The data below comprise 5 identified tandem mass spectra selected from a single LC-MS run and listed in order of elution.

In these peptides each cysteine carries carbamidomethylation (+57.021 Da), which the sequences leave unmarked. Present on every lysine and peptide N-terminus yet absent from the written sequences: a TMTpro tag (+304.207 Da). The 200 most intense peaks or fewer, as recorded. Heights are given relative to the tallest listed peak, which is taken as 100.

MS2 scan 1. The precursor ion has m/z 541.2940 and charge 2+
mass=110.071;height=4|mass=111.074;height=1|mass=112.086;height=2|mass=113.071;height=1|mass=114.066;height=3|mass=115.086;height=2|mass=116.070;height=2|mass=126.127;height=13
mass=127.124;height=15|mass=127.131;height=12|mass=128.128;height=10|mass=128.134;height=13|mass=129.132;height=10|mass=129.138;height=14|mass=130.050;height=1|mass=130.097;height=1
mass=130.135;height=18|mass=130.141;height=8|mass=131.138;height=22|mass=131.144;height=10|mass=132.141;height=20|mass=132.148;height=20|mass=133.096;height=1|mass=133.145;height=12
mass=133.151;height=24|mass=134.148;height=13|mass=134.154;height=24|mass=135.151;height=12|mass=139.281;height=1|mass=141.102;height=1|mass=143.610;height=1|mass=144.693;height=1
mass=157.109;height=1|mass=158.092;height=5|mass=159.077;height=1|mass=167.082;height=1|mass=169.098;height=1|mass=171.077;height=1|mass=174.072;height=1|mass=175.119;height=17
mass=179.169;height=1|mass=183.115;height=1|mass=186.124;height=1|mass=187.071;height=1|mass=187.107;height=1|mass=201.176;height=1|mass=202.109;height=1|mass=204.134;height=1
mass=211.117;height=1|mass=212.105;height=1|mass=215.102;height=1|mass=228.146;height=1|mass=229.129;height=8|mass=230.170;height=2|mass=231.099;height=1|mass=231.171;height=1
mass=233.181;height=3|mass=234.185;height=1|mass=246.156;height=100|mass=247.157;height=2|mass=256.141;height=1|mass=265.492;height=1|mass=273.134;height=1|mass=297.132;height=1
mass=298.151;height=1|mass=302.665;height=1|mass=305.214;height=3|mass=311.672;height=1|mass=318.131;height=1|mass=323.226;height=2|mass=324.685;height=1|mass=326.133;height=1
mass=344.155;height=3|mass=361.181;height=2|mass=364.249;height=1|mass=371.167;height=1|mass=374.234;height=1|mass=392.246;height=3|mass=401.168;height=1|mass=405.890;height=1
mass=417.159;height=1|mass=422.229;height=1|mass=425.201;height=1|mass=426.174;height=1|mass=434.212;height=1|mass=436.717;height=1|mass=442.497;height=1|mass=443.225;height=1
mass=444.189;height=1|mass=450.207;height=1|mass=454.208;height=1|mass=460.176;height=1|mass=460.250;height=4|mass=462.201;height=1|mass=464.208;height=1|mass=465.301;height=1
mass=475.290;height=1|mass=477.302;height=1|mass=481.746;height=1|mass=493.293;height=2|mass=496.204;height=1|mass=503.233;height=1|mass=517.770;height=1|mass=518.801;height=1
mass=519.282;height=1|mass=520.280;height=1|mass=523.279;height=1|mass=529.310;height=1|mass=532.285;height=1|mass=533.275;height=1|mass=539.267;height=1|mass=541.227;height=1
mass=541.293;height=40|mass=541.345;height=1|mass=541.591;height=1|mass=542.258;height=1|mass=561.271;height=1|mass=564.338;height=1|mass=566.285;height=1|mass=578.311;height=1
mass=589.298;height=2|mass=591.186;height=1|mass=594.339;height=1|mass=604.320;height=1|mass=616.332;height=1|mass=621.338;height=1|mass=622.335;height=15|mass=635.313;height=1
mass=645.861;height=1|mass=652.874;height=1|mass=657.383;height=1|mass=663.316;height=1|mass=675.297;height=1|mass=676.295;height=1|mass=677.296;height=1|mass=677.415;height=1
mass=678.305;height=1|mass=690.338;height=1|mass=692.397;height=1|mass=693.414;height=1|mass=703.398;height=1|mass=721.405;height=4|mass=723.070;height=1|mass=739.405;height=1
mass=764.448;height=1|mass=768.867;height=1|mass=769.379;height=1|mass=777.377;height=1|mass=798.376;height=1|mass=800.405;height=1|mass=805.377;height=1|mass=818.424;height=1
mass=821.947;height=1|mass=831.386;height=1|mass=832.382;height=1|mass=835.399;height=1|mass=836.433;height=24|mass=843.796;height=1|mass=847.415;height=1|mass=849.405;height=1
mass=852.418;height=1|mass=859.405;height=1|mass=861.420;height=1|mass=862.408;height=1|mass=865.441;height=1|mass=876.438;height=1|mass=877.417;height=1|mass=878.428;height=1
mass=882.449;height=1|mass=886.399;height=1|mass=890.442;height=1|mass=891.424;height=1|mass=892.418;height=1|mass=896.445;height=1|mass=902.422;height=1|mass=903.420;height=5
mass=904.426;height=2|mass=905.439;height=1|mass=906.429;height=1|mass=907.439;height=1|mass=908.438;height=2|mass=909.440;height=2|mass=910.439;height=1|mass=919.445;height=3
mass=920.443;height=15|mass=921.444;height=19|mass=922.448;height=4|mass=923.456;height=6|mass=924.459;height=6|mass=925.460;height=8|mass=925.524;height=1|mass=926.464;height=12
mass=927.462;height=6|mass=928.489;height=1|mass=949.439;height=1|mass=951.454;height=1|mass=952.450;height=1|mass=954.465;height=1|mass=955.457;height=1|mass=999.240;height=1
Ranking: {"STDLDAR": "95%"}
Peak identities:
112.086,Imm-R-NH3
126.127,reporter
127.124,reporter
127.131,reporter
128.128,reporter
128.134,reporter
129.132,reporter
129.138,reporter
130.135,reporter
130.141,reporter
131.138,reporter
131.144,reporter
132.141,reporter
132.148,reporter
133.145,reporter
133.151,reporter
134.148,reporter
134.154,reporter
135.151,reporter
157.109,y1-H2O
158.092,y1-NH3
159.077,int(DA-CO)
175.119,y1
187.071,int(DA)
228.146,y2-H2O
229.129,y2-NH3
246.156,y2
247.157,y2 iso1
305.214,cleaved tag
344.155,y3-NH3
361.181,y3
364.249,a1
392.246,b1
465.301,a2
493.293,b2
532.285,p-H2O++
541.293,p++
589.298,y5
690.338,y6
693.414,a4
703.398,b4-H2O
721.405,b4
818.424,b5-H2O
836.433,b5

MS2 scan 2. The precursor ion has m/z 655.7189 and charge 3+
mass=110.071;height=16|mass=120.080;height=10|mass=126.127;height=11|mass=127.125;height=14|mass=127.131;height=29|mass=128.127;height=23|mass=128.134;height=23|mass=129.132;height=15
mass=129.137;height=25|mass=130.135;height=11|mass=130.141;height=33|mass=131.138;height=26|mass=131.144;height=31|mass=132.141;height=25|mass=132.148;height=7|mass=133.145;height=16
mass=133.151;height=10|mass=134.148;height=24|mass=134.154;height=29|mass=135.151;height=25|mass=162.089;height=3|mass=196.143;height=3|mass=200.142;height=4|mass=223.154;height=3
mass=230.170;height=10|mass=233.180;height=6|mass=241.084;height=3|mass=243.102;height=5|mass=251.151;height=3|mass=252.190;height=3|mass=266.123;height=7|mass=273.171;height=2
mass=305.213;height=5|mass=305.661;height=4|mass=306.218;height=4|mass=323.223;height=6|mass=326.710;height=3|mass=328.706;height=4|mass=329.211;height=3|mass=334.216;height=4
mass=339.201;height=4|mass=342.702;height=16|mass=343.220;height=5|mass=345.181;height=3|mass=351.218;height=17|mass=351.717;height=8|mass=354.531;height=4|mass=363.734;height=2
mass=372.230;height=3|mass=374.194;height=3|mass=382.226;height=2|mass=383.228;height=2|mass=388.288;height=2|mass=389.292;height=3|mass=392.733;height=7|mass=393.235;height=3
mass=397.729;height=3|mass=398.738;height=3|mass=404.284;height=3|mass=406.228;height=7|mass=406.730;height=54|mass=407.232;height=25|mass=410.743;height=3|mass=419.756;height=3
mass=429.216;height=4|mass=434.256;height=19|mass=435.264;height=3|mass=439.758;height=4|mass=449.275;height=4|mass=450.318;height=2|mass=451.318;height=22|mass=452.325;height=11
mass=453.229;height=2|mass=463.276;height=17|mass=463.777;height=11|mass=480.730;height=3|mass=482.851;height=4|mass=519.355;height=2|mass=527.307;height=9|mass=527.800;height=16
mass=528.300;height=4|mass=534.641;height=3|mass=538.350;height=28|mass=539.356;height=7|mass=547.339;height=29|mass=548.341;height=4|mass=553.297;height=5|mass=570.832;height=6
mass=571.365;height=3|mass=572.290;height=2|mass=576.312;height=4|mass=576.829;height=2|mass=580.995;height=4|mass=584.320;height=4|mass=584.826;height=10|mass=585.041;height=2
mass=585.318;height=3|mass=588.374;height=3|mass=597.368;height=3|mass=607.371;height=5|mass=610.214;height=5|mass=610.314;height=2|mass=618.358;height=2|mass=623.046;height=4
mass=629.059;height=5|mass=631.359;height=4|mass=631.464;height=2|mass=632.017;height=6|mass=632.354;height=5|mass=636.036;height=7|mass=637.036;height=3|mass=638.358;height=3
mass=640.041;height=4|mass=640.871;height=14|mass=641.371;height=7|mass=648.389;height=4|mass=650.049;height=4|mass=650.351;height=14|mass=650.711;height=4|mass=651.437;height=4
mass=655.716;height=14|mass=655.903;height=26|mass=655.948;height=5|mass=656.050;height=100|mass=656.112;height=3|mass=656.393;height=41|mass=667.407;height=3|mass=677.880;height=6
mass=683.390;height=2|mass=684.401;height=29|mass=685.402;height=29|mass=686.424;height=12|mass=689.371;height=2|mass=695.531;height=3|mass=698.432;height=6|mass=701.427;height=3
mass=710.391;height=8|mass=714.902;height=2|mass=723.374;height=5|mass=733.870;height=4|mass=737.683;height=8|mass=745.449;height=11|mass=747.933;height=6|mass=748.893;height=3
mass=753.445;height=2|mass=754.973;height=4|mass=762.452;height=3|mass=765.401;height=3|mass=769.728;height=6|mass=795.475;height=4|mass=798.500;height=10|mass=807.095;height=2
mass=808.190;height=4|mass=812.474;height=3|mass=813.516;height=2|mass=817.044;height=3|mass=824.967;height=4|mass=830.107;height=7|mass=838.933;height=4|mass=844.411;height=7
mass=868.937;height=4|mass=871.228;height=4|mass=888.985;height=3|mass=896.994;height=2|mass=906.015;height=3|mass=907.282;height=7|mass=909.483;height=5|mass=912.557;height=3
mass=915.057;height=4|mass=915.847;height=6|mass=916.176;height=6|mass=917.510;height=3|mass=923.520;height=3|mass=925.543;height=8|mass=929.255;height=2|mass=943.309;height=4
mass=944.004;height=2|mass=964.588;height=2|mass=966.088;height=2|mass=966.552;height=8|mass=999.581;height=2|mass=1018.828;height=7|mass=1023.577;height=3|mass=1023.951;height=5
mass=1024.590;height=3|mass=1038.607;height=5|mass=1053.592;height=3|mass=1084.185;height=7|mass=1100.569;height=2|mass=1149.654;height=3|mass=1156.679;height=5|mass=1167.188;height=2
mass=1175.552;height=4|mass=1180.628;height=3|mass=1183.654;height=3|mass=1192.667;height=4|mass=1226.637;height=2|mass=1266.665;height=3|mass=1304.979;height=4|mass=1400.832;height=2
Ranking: {"ELHQLQNLFSK": "99%"}
Peak identities:
110.071,Imm-H
120.080,Imm-F
126.127,reporter
127.125,reporter
127.131,reporter
128.127,reporter
128.134,reporter
129.132,reporter
129.137,reporter
130.135,reporter
130.141,reporter
131.138,reporter
131.144,reporter
132.141,reporter
132.148,reporter
133.145,reporter
133.151,reporter
134.148,reporter
134.154,reporter
135.151,reporter
305.213,cleaved tag
342.702,b3++
343.220,y3++
397.729,b4-H2O++
406.730,b4++
407.232,b4++ iso1
434.256,b1
451.318,y1
452.325,y1 iso1
463.276,b5++
463.777,b5++ iso1
527.307,b6++
538.350,y2
539.356,y2 iso1
547.339,b2
548.341,b2 iso1
584.320,b7++
640.871,b8++
641.371,b8++ iso1
650.049,p-NH3+++
655.716,p+++
667.407,y3-H2O
684.401,b3
798.500,y4
912.557,y5
925.543,b5
1023.577,y6-NH3
1053.592,b6

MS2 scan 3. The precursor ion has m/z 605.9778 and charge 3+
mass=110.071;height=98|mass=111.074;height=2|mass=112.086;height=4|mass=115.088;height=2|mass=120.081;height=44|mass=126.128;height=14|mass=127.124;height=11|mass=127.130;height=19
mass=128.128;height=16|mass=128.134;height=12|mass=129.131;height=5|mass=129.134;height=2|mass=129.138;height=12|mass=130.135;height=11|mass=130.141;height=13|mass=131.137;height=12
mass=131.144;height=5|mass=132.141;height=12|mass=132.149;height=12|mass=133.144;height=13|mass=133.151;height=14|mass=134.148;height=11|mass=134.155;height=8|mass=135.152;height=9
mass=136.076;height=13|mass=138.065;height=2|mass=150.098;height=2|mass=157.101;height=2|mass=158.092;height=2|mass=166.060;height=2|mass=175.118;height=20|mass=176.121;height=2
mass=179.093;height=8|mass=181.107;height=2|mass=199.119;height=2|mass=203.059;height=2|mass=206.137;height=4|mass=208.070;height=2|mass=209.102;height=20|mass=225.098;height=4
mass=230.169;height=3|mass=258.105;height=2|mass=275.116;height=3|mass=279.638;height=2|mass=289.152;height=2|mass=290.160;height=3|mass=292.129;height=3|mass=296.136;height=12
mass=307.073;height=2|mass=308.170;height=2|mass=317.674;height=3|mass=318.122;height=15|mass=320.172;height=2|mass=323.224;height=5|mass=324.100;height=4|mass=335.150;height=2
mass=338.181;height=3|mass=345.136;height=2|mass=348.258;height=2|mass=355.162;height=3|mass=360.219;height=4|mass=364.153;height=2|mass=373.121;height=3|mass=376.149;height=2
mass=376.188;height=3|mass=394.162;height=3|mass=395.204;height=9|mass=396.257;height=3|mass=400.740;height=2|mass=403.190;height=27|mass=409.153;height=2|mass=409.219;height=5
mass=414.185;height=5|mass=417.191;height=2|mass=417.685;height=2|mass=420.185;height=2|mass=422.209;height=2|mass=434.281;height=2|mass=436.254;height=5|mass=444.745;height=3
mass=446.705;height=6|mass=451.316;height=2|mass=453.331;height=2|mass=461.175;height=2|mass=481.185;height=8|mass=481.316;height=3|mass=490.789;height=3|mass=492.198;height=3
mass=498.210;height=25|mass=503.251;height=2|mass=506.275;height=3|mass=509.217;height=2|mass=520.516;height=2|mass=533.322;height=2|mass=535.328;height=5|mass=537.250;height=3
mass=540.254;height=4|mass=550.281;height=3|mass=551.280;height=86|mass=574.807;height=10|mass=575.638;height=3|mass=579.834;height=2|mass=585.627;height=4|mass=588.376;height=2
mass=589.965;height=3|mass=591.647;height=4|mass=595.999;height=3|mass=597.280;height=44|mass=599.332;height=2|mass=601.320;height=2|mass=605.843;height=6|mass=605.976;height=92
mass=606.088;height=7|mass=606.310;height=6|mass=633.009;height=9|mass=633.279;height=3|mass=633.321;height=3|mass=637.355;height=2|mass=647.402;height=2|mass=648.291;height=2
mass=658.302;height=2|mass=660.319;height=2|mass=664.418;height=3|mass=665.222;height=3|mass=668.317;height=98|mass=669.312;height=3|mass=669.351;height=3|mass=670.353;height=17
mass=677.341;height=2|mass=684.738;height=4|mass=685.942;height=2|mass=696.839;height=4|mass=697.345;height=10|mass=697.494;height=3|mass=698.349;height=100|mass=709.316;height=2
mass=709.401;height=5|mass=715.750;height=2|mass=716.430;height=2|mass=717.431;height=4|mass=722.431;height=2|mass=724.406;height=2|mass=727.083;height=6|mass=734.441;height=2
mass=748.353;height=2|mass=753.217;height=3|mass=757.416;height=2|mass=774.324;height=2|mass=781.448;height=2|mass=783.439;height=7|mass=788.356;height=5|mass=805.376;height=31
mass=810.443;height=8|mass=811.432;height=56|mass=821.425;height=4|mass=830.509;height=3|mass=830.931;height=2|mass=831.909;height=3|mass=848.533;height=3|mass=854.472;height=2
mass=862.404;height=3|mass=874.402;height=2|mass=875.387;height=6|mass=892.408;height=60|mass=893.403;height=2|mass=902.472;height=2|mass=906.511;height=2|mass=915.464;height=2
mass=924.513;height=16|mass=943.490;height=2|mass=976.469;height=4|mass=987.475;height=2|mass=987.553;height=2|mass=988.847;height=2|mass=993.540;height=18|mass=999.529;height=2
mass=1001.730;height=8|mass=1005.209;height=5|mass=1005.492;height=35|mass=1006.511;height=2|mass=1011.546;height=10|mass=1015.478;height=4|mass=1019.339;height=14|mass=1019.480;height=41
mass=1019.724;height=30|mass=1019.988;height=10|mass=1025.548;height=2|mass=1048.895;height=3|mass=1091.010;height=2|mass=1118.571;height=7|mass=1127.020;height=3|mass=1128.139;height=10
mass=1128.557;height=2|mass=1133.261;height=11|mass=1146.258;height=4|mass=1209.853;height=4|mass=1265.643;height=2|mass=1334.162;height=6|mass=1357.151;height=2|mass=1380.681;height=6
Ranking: {"MDFILSHAVYCR": "99%"}
Peak identities:
110.071,Imm-H
111.074,Imm-H iso1
112.086,Imm-R-NH3
120.081,Imm-F
126.128,reporter
127.124,reporter
127.130,reporter
128.128,reporter
128.134,reporter
129.131,reporter
129.134,reporter
129.138,reporter
130.135,reporter
130.141,reporter
131.137,reporter
131.144,reporter
132.141,reporter
132.149,reporter
133.144,reporter
133.151,reporter
134.148,reporter
134.155,reporter
135.152,reporter
136.076,Imm-Y
158.092,y1-NH3
175.118,y1
176.121,y1 iso1
181.107,int(HA-CO)
209.102,int(HA)
225.098,int(SH)
296.136,int(SHA)
308.170,int(HAV)
318.122,y2-NH3
320.172,int(LSH-H2O)
324.100,int(YC)
335.150,y2
338.181,int(LSH)
376.188,int(DFI)
395.204,int(SHAV)
403.190,y6++
409.219,int(LSHA)
436.254,b1
446.705,y7++
481.185,y3-NH3
498.210,y3
503.251,y8++
551.280,b2
574.807,b7++
597.280,y4
601.320,b8-H2O++
605.976,p+++
606.310,p+++ iso1
633.321,y10++
668.317,y5
670.353,a3
698.349,b3
783.439,a4
788.356,y6-NH3
805.376,y6
811.432,b4
874.402,y7-H2O
875.387,y7-NH3
892.408,y7
893.403,y7 iso1
906.511,b5-H2O
924.513,b5
987.475,y8-H2O
993.540,b6-H2O
1005.492,y8
1011.546,b6
1118.571,y9
1265.643,y10
1380.681,y11

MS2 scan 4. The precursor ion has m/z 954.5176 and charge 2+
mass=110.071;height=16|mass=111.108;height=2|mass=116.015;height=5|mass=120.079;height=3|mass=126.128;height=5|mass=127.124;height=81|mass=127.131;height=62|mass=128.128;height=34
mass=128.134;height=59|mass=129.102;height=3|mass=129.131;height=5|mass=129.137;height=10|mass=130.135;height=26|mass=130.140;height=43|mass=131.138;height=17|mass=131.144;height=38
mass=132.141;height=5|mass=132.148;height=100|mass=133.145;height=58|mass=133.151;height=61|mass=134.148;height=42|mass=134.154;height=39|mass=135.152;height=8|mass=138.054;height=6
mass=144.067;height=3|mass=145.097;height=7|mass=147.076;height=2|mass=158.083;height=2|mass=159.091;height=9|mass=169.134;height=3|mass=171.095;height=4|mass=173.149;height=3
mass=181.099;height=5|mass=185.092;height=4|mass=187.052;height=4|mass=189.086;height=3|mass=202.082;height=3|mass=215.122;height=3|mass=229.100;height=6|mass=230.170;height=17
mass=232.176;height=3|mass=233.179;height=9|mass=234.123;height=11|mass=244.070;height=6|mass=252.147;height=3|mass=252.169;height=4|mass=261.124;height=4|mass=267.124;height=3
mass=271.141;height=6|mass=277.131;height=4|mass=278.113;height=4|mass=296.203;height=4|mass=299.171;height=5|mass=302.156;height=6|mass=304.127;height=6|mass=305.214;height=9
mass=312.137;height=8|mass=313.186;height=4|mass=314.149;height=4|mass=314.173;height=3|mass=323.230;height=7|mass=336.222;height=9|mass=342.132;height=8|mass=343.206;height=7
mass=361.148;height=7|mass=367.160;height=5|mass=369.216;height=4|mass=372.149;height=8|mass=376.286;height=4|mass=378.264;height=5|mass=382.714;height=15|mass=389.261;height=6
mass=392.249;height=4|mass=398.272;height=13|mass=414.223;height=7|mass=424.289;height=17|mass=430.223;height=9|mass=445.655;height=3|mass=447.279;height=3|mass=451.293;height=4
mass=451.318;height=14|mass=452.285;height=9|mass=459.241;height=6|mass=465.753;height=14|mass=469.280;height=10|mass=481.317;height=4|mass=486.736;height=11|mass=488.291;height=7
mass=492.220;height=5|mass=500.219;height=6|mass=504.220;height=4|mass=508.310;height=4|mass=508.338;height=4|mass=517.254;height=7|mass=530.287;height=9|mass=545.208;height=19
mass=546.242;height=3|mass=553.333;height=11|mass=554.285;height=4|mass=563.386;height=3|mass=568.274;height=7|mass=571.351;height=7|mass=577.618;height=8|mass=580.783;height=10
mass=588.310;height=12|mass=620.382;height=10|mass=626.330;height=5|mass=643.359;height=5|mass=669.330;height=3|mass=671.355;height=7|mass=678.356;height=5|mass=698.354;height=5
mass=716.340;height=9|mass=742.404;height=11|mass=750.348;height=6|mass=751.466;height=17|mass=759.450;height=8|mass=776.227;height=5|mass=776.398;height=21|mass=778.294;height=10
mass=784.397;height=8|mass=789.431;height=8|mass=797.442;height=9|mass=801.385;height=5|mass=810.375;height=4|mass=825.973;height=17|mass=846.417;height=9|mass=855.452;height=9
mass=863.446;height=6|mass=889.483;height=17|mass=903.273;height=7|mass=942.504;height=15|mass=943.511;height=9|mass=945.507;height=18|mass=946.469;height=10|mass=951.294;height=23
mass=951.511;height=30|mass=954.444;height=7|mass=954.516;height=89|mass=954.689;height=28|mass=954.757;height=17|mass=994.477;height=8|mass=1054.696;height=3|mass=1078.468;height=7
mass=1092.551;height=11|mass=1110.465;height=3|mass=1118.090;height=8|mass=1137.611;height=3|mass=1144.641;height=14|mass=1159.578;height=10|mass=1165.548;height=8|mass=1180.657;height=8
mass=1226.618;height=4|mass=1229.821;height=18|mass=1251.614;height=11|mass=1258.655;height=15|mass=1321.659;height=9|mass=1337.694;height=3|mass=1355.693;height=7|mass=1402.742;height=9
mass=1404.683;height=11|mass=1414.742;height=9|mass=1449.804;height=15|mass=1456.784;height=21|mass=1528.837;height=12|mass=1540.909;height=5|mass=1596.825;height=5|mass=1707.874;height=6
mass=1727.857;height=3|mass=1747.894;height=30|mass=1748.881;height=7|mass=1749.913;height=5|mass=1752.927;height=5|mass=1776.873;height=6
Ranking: {"FTPNPSAIFQASAPR": "90%"}
Peak identities:
120.079,Imm-F
126.128,reporter
127.124,reporter
127.131,reporter
128.128,reporter
128.134,reporter
129.131,reporter
129.137,reporter
130.135,reporter
130.140,reporter
131.138,reporter
131.144,reporter
132.141,reporter
132.148,reporter
133.145,reporter
133.151,reporter
134.148,reporter
134.154,reporter
135.152,reporter
305.214,cleaved tag
343.206,y3
424.289,a1
452.285,b1
553.333,b2
678.356,y13++
776.398,y7
889.483,y8
942.504,y9-H2O
943.511,y9-H2O iso1
945.507,p-H2O++
954.516,p++
1258.655,y12
1337.694,y13-H2O
1355.693,y13

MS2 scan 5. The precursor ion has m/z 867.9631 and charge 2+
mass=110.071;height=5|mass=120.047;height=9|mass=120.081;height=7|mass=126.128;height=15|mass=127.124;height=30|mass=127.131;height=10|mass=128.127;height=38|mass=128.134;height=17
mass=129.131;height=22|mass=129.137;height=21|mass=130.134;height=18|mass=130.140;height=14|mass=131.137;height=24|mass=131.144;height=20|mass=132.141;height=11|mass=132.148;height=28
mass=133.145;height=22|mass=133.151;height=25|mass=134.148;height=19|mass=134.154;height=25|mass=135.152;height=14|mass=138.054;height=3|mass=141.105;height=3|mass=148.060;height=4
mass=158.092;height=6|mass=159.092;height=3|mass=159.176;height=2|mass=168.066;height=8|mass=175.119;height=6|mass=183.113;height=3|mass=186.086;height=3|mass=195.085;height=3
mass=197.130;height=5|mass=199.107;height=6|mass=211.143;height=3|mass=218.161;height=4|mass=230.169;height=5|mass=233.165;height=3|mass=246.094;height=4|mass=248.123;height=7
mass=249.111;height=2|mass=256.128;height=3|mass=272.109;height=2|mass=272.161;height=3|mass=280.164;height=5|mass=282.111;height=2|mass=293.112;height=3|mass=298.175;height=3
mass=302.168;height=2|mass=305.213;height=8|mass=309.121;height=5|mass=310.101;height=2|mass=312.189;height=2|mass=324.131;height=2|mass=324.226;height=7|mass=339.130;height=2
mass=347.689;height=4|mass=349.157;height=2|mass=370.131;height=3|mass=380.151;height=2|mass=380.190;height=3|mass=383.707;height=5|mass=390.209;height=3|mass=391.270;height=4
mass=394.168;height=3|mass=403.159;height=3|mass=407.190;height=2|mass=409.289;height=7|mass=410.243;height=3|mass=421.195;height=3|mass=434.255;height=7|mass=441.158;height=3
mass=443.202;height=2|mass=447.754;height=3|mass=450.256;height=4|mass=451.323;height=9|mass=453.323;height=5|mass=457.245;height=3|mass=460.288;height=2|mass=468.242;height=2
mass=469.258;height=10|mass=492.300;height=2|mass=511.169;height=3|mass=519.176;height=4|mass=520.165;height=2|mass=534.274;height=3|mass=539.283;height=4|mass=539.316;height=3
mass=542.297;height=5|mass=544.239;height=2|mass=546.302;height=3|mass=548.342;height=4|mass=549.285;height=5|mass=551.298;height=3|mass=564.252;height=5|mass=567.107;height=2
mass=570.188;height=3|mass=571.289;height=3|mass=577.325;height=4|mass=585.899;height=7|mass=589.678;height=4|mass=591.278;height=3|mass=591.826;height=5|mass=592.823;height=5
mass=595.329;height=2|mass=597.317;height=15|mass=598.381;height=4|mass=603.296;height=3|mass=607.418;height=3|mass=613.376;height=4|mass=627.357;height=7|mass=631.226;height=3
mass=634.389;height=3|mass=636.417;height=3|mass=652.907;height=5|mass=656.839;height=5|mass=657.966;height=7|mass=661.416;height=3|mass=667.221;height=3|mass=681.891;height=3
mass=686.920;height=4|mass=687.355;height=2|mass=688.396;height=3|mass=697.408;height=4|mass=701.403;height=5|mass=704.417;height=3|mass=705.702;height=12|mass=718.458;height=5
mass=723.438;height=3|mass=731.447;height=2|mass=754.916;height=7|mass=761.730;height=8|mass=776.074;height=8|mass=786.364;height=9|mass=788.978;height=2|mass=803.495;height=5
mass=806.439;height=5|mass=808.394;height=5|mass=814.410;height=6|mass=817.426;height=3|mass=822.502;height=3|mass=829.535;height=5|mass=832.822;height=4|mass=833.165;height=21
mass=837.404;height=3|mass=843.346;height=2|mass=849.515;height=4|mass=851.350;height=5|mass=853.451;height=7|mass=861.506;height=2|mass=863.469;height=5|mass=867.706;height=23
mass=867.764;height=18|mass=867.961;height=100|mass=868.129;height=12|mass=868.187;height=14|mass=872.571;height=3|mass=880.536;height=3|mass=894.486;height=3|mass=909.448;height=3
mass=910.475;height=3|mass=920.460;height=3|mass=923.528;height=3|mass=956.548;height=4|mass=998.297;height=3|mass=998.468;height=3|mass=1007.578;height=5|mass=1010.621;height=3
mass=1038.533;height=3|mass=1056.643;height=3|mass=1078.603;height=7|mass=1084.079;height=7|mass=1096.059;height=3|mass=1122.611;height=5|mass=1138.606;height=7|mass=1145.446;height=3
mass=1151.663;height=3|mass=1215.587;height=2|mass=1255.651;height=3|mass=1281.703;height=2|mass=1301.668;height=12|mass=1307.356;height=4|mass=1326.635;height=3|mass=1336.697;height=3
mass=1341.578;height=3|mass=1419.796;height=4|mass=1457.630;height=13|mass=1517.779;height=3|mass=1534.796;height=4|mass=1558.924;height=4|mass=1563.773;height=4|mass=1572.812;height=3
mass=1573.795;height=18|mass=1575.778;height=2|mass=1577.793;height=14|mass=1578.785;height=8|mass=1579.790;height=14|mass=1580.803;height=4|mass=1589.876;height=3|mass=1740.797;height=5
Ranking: {"EYPVTLMQFFR": "90%"}
Peak identities:
120.081,Imm-F
126.128,reporter
127.124,reporter
127.131,reporter
128.127,reporter
128.134,reporter
129.131,reporter
129.137,reporter
130.134,reporter
130.140,reporter
131.137,reporter
131.144,reporter
132.141,reporter
132.148,reporter
133.145,reporter
133.151,reporter
134.148,reporter
134.154,reporter
135.152,reporter
158.092,y1-NH3
175.119,y1
305.213,cleaved tag
434.255,b1
469.258,y3
597.317,b2
867.961,p++
894.486,b5
1007.578,b6
1138.606,b7
1301.668,y10

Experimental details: The sample is from Homo sapiens. Post-mortem spinal cord tissue from C9orf72 ALS patients treated with the antisense oligonucleotide BIIB078, untreated C9orf72 ALS cases and controls was profiled by global proteomics to assess target engagement and proteome changes. Samples were TMT-multiplexed in two batches, each fractionated offline by high-pH reversed-phase chromatography. The proteins were cleaved with trypsin. Note that the data were acquired on Orbitrap Astral with HCD fragmentation.